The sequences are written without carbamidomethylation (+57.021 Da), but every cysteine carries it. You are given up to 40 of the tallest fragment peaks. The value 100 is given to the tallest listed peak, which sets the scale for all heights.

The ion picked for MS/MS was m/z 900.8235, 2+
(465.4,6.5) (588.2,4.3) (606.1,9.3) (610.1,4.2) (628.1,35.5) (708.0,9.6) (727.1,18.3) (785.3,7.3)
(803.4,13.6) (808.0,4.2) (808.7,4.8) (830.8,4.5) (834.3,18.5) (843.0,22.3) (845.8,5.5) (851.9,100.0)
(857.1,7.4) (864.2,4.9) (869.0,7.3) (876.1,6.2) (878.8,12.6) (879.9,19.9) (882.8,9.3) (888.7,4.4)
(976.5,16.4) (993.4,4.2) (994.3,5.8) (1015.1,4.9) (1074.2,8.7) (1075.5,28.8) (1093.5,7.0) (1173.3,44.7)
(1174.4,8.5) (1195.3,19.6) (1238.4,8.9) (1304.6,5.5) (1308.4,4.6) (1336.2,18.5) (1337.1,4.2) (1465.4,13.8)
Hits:
1) TFDELS(+79.97)DGEVYEDSD (98%)
PTMs: phosphorylation on S6 | Molecular formula: C72H102N15O37P | Calculated monoisotopic mass: 1799.6299 Da | Precursor mass error: +1.4 ppm | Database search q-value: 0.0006 | Measured neutral mass: 1799.632 Da | Stretches of unproven order: T1-L5, S6-E9, D13-D15
What each peak is:
- 588.2: b5-H2O
- 606.1: b5
- 610.1: y5-H2O
- 628.1: y5
- 727.1: y6
- 851.9: prec-H3PO4 2+
- 1074.2: b9
- 1075.5: b10-H3PO4
- 1173.3: b10
- 1174.4: b10 M+1
- 1195.3: y10
- 1238.4: b11-H3PO4
- 1336.2: b11
- 1337.1: b11 M+1
- 1465.4: b12

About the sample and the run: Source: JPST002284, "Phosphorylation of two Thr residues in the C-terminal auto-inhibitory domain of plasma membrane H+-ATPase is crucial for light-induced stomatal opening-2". Source organism: Arabidopsis thaliana. Sample details: material: guard cell protoplasts; extract: phosphopeptide enrichment (HAMMOC titania). Proteolytic enzyme: trypsin. Note that the instrument was LTQ Orbitrap. Expect fragment mass errors of up to 0.5 m/z.